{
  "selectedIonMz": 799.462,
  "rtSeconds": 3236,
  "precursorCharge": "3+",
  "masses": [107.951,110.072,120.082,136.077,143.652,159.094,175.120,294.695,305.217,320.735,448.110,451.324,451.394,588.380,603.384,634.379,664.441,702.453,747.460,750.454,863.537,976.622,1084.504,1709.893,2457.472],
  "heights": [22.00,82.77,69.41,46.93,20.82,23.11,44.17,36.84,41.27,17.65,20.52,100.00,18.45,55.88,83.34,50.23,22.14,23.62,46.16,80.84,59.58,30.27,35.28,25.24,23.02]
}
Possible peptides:
  [+304.2071]-GLQFLLTTQMEELHK[+304.2071], 0.90
Chemical formula: C96[13C]14H180N22[15N]4O30S; Monoisotopic mass: 2395.3430 Da; Intensity explained: 59%; Organism: Mus musculus; Precursor neutral mass: 2395.364 Da
Interpreted peaks: 110.072 -> Imm-H; 120.082 -> Imm-F; 294.695 -> y(2)++; 305.217 -> intact tag; 451.324 -> y(1)+; 588.380 -> y(2)+; 603.384 -> b(3)+; 750.454 -> b(4)+; 863.537 -> b(5)+; 976.622 -> b(6)+

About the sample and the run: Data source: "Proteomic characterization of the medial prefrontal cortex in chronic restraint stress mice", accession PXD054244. The sample under study is from Mus musculus. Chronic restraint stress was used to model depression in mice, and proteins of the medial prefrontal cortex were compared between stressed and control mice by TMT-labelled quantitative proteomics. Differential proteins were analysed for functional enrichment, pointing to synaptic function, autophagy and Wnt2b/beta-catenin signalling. Experimental condition: material: medial prefrontal cortex. Digestion: trypsin. Spectrometer: Orbitrap Fusion Lumos.